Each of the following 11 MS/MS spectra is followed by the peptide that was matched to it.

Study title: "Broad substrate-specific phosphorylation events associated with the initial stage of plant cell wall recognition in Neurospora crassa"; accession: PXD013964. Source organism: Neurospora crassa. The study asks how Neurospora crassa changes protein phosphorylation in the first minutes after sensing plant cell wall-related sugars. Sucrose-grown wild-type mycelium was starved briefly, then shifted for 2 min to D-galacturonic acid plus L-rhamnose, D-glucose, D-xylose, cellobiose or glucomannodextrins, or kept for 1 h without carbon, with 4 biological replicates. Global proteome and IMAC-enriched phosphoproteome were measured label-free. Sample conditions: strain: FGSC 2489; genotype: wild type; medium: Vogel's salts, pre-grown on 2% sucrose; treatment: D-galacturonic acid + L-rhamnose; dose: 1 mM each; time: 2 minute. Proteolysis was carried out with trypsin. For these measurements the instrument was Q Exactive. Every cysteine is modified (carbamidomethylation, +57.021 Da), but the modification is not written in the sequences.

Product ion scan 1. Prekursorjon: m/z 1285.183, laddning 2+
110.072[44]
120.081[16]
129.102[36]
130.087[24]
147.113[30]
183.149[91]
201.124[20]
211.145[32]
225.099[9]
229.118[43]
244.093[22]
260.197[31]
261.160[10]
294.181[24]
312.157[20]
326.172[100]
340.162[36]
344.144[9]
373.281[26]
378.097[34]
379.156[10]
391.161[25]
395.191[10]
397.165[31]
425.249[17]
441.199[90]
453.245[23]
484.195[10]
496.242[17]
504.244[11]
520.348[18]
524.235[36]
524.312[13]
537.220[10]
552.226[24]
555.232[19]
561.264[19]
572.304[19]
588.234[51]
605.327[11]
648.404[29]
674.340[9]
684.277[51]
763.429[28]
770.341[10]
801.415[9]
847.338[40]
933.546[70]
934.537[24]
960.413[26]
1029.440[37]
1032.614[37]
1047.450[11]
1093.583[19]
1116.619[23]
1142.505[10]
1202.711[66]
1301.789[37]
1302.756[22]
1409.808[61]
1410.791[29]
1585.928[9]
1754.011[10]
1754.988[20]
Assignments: 147.113 (y1); 260.197 (y2); 373.281 (y3); 520.348 (y4); 648.404 (y5); 763.429 (y6); 933.546 (y8); 1032.614 (y9); 1202.711 (y11); 1301.789 (y12); 1585.928 (y15); 1754.011 (y17); 229.118 (b2); 326.172 (b3); 129.102 (y1-H2O); 130.087 (y1-NH3); 201.124 (a2); 340.162 (internal PAGN); 344.144 (internal IDD); 378.097 (internal DDM(+15.99)); 391.161 (internal DQF); 441.199 (internal PIDD); 453.245 (internal PAGNI); 504.244 (internal IDQF); 588.234 (internal PIDDM(+15.99)); 120.081 (immonium F)
Proposed peptide: VEPIDDM(+15.99)PAGNIVGLVGIDQFLLK
Chance of being right: 0.99
Modifications: oxidation on M7 | Backbone bonds with an ion: 14 of 23

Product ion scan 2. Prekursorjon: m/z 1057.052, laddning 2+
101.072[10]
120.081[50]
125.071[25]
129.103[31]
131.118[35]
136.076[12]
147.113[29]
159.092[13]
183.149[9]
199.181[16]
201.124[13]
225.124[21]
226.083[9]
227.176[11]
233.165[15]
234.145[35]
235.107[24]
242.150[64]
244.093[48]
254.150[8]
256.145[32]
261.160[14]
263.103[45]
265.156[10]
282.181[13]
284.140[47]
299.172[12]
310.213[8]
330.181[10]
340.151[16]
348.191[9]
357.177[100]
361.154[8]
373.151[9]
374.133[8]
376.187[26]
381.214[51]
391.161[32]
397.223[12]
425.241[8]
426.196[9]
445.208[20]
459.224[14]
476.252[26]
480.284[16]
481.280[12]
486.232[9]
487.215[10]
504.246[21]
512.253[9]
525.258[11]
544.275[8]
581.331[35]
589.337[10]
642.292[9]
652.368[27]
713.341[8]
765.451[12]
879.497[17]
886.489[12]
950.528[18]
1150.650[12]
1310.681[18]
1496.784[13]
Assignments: 147.113 (y1); 234.145 (y2); 381.214 (y3); 480.284 (y4); 581.331 (y5); 652.368 (y6); 765.451 (y7); 879.497 (y8); 950.528 (y9); 1150.650 (y11); 1310.681 (y12); 1496.784 (y14); 242.150 (b2); 357.177 (b3); 504.246 (b4); 129.103 (y1-H2O); 225.124 (b2-NH3); 340.151 (b3-NH3); 486.232 (b4-H2O); 487.215 (b4-NH3); 476.252 (a4); 201.124 (internal LS); 233.165 (internal FL-CO); 235.107 (internal FS); 244.093 (internal QD); 261.160 (internal FL); 263.103 (internal DF); 299.172 (internal LAN); 330.181 (internal FLS-H2O); 348.191 (internal FLS); 361.154 (internal CSL); 376.187 (internal DFL); 391.161 (internal QDF); 101.072 (immonium Q); 120.081 (immonium F)
Proposed peptide: LQDFLSVCSLANLATVFSK
Chance of being right: 0.99
Modifications: only the fixed ones | Backbone bonds with an ion: 15 of 18

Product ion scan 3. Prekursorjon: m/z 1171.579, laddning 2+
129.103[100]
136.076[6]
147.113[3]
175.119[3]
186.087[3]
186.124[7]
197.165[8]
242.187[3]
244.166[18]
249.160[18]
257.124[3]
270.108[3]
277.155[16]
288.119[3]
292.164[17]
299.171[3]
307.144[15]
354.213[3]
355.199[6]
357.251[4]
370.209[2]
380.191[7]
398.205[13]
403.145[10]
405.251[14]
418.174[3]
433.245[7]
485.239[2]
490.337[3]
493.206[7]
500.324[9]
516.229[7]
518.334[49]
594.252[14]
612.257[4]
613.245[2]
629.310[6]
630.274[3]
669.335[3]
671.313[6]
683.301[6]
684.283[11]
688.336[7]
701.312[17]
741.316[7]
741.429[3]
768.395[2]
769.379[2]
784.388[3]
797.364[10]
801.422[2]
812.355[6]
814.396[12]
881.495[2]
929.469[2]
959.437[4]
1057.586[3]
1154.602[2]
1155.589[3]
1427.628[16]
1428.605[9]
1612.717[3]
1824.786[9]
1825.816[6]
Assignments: 147.113 (y1); 307.144 (y2); 493.206 (y4); 594.252 (y5); 741.316 (y6); 812.355 (y7); 959.437 (y8); 1427.628 (y12); 1612.717 (y14); 277.155 (b2); 405.251 (b3); 518.334 (b4); 801.422 (b14++); 129.103 (y1-H2O); 418.174 (y3-H2O); 500.324 (b4-H2O); 249.160 (a2); 490.337 (a4); 270.108 (internal PDG); 288.119 (internal TGE); 355.199 (internal KPE); 398.205 (internal PDGK); 136.076 (immonium Y)
Proposed peptide: IYKIPDGKPENQFAFTGECK
Chance of being right: 0.99
Modifications: only the fixed ones | Backbone bonds with an ion: 12 of 19

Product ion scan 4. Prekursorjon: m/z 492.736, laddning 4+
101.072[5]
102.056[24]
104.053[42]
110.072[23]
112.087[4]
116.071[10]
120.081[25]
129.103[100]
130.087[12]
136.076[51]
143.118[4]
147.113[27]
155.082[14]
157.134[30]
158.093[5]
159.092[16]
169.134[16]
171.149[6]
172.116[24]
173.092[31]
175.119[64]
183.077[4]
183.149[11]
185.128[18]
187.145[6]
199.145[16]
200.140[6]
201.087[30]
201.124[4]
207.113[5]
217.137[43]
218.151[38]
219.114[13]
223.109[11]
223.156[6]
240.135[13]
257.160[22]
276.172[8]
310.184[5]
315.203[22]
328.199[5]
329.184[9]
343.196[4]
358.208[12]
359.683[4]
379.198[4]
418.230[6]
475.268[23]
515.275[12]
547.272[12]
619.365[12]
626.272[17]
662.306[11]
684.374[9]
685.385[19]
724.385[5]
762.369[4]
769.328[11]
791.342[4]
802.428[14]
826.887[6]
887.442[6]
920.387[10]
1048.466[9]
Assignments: 147.113 (y1); 218.151 (y2); 418.230 (y4); 547.272 (y5); 662.306 (y6); 791.342 (y7); 920.387 (y8); 762.369 (y13++); 826.887 (y14++); 129.103 (y1-H2O); 130.087 (y1-NH3); 200.140 (y2-H2O); 201.124 (y2-NH3); 329.184 (y3-H2O); 217.137 (a2); 102.056 (immonium E); 104.053 (immonium M); 120.081 (immonium F)
Proposed peptide: MLAEAEKFKEEDEAEAK
Chance of being right: 0.99
Modifications: none | Backbone bonds with an ion: 9 of 16

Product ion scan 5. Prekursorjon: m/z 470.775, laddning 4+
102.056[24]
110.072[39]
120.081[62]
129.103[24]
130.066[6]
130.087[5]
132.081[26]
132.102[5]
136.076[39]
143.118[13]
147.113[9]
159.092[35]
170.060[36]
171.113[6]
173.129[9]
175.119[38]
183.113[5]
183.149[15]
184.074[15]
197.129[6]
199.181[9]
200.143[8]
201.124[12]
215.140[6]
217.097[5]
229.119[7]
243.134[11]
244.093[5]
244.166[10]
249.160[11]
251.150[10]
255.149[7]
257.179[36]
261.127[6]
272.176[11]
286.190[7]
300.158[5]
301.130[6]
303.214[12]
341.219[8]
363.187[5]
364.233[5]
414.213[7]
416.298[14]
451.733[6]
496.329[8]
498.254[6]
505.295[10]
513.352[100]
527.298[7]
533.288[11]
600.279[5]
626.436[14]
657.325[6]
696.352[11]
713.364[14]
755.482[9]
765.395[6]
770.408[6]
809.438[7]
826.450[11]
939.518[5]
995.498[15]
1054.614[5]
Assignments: 175.119 (y1); 303.214 (y2); 416.298 (y3); 513.352 (y4); 257.179 (y4++); 626.436 (y5); 755.482 (y6); 1054.614 (y9); 826.450 (b6); 286.190 (y2-NH3); 200.143 (y3-NH3++); 496.329 (y4-NH3); 272.176 (a2); 201.124 (internal DL-CO); 215.140 (internal LE-CO); 229.119 (internal DL); 243.134 (internal LE); 251.150 (internal LH); 300.158 (internal IAD); 301.130 (internal HY); 364.233 (internal ILH); 414.213 (internal LHY); 527.298 (internal ILHY); 102.056 (immonium E); 110.072 (immonium H); 136.076 (immonium Y); 159.092 (immonium W)
Proposed peptide: WILHYIADLEIPIKR
Chance of being right: 0.99
Modifications: none | Backbone bonds with an ion: 7 of 14

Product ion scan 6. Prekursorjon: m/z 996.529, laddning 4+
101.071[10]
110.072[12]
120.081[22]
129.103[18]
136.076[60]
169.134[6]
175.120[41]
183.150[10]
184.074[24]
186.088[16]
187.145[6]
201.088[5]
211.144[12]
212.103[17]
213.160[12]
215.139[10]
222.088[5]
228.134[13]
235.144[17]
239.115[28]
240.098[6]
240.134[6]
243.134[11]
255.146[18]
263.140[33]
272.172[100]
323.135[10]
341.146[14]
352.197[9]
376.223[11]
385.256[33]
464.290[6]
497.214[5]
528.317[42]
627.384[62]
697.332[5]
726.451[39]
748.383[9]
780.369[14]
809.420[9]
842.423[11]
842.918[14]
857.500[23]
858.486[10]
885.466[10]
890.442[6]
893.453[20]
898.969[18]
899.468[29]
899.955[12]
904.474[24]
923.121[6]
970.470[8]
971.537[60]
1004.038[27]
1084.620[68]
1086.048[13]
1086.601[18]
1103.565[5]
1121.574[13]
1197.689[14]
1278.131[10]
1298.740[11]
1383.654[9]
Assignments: 175.120 (y1); 272.172 (y2); 385.256 (y3); 1086.601 (y9); 263.140 (b2); 376.223 (b3); 748.383 (b6); 904.474 (b8); 842.423 (b15++); 898.969 (b16++); 1004.038 (b18++); 809.420 (b22+++); 1278.131 (b23++); 255.146 (y2-NH3); 890.442 (b16-NH3++); 235.144 (a2); 497.214 (internal PFHD); 101.071 (immonium Q); 110.072 (immonium H); 120.081 (immonium F); 136.076 (immonium Y); 842.918 (b15++ M+1); 899.468 (b16++ M+1)
Proposed peptide: VYIEKDGVPVSPFHDIPLYANAEQTILNM(+15.99)VVEIPR
Chance of being right: 0.90
Modifications: oxidation on M29 | Backbone bonds with an ion: 13 of 34

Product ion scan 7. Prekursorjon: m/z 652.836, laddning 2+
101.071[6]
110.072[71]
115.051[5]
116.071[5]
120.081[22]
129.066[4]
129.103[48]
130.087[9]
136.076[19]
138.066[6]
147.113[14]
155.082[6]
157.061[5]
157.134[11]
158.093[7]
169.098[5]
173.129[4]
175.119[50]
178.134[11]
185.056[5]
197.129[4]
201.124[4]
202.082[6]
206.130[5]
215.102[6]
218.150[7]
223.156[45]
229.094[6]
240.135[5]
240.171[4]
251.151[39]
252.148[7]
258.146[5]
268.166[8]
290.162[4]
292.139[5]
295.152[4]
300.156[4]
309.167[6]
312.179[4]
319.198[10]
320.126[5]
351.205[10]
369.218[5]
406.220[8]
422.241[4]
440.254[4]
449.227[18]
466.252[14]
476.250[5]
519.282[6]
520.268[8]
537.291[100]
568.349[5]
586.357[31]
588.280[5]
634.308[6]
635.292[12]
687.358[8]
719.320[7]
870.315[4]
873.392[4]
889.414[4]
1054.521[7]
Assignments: 147.113 (y1); 218.150 (y2); 319.198 (y3); 586.357 (y6); 1054.521 (y10); 251.151 (b2); 588.280 (b5); 719.320 (b6); 873.392 (b8); 129.103 (y1-H2O); 130.087 (y1-NH3); 201.124 (y2-NH3); 568.349 (y6-H2O); 223.156 (a2); 268.166 (internal PGL); 440.254 (internal PGLTA); 110.072 (immonium H); 136.076 (immonium Y)
Proposed peptide: HLSSYMPGLTAK
Chance of being right: 0.99
Modifications: none | Backbone bonds with an ion: 7 of 11

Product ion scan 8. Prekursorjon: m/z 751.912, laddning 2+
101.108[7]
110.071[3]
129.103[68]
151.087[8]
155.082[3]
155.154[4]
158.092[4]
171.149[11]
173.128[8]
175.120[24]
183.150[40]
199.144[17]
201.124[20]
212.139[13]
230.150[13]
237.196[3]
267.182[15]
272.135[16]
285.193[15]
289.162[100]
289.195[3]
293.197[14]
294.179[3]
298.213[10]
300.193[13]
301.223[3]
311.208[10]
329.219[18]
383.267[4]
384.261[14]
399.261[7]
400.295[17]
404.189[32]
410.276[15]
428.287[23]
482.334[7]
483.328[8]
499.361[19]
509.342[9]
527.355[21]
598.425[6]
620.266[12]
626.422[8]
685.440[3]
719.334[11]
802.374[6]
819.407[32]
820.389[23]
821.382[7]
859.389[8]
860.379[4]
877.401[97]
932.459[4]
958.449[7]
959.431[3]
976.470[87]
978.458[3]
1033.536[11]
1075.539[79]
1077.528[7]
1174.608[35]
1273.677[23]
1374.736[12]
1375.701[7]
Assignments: 175.120 (y1); 289.162 (y2); 404.189 (y3); 620.266 (y5); 719.334 (y6); 877.401 (y8); 976.470 (y9); 1075.539 (y10); 1174.608 (y11); 1273.677 (y12); 1374.736 (y13); 230.150 (b2); 329.219 (b3); 428.287 (b4); 527.355 (b5); 626.422 (b6); 158.092 (y1-NH3); 272.135 (y2-NH3); 802.374 (y7-H2O); 859.389 (y8-H2O); 860.379 (y8-NH3); 212.139 (b2-H2O); 311.208 (b3-H2O); 410.276 (b4-H2O); 509.342 (b5-H2O); 101.108 (a1); 301.223 (a3); 400.295 (a4); 499.361 (a5); 598.425 (a6); 171.149 (internal VV-CO); 173.128 (internal TV-CO); 199.144 (internal VV); 201.124 (internal TV); 298.213 (internal VVV); 300.193 (internal TVV); 399.261 (internal TVVV)
Proposed peptide: KTVVVVGTVTDDNR
Chance of being right: 0.99
Modifications: none | Backbone bonds with an ion: 11 of 13

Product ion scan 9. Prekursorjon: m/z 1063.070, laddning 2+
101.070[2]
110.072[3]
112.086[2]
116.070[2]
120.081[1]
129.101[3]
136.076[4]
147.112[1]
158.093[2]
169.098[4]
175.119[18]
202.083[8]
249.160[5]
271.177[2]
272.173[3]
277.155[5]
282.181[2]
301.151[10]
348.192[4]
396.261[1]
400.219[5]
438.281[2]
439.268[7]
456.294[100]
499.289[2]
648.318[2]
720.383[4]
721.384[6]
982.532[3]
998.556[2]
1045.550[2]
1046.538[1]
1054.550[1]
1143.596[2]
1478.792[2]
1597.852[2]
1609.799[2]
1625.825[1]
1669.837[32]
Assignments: 175.119 (y1); 456.294 (y4); 982.532 (y9); 202.083 (b2); 301.151 (b3); 400.219 (b4); 499.289 (b5); 1143.596 (b11); 1669.837 (b16); 158.093 (y1-NH3); 271.177 (y2-NH3); 438.281 (y4-H2O); 439.268 (y4-NH3); 1054.550 (parent-NH3++); 169.098 (internal PA); 282.181 (internal PAL); 112.086 (immonium R-NH3)
Proposed peptide: SNVVVMAATNRPNSIDPALR
Chance of being right: 0.90
Modifications: none | Backbone bonds with an ion: 7 of 19

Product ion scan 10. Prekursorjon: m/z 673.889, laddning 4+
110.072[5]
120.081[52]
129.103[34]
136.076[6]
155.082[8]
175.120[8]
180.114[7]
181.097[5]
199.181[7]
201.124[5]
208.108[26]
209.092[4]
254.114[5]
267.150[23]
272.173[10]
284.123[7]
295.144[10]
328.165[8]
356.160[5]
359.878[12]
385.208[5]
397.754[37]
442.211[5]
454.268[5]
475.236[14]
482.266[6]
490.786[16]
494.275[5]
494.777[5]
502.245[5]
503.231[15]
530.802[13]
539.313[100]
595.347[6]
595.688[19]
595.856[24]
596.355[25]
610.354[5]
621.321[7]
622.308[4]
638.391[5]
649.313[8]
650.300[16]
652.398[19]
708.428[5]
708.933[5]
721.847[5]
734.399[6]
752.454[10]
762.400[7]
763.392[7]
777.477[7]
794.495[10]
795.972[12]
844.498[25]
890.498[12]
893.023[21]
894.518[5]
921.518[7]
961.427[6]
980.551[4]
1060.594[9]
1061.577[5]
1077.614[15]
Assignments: 175.120 (y1); 272.173 (y2); 794.495 (y7); 397.754 (y7++); 490.786 (y9++); 1077.614 (y10); 539.313 (y10++); 359.878 (y10+++); 595.856 (y11++); 652.398 (y12++); 708.933 (y13++); 752.454 (y14++); 795.972 (y15++); 844.498 (y16++); 893.023 (y17++); 595.688 (y17+++); 638.391 (y18+++); 777.477 (y7-NH3); 1060.594 (y10-NH3); 530.802 (y10-NH3++); 208.108 (b2-H2O); 209.092 (b2-NH3); 356.160 (b3-NH3); 502.245 (b4-H2O); 503.231 (b4-NH3); 649.313 (b5-H2O); 650.300 (b5-NH3); 762.400 (b6-H2O); 763.392 (b6-NH3); 890.498 (b7-H2O); 494.275 (b8-H2O++); 155.082 (internal PG); 201.124 (internal SI); 267.150 (internal FF-CO); 284.123 (internal PGE); 295.144 (internal FF); 385.208 (internal PSSI); 442.211 (internal FFF); 595.347 (internal PPSSII); 120.081 (immonium F); 494.777 (b8-H2O++ M+1); 596.355 (y11++ M+1)
Proposed peptide: QPFFFLKPPSSIILPGEGPVIRPR
Chance of being right: 0.99
Modifications: none | Backbone bonds with an ion: 13 of 23

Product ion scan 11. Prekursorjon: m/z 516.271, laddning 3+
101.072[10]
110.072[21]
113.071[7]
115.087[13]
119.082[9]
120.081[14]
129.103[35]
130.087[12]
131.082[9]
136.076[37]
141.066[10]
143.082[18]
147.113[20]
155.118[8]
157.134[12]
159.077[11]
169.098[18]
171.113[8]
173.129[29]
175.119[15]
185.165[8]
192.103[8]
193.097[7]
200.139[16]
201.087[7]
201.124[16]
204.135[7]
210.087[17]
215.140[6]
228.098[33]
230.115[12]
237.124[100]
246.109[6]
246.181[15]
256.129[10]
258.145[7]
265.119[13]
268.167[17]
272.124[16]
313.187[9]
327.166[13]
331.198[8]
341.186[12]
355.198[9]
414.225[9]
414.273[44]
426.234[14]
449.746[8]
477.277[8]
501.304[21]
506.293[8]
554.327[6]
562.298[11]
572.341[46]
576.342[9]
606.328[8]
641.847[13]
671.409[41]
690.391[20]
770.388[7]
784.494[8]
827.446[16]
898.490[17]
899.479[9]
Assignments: 147.113 (y1); 477.277 (y4); 576.342 (y5); 690.391 (y6); 827.446 (y7); 414.225 (y7++); 898.490 (y8); 449.746 (y8++); 506.293 (y9++); 606.328 (y11++); 641.847 (y12++); 265.119 (b2); 129.103 (y1-H2O); 130.087 (y1-NH3); 562.298 (y10-NH3++); 237.124 (a2); 272.124 (internal AAE); 110.072 (immonium H); 136.076 (immonium Y)
Proposed peptide: TYAAEIAHNVSSRK
Chance of being right: 0.99
Modifications: none | Backbone bonds with an ion: 9 of 13